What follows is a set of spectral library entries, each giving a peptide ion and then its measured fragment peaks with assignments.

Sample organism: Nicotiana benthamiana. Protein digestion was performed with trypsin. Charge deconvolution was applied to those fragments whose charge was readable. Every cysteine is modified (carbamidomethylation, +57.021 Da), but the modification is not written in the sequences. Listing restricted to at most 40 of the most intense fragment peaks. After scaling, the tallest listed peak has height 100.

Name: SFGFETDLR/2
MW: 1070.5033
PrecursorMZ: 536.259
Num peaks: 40
101.071 7
102.055 6 imm(E)
110.071 13
120.081 72 imm(F)
129.102 13
130.086 6
136.076 12
143.118 7
147.113 11
149.045 6
162.091 6
175.119 12 y1
177.102 8 int(FG-CO)
183.149 6
187.144 5
199.180 12
200.139 9
201.123 7
205.097 7 int(FG)
207.113 100 a2
216.098 13
227.175 8
235.107 21 b2
281.051 15
288.203 29 y2
292.129 10 b3
299.062 28
415.036 14
504.277 13 y4
602.362 8
619.302 7
633.319 21 y5
732.390 6
734.366 8
757.424 10
780.387 14 y6
834.461 7
837.409 100 y7
845.471 7
1363.698 8
Certainty: 99%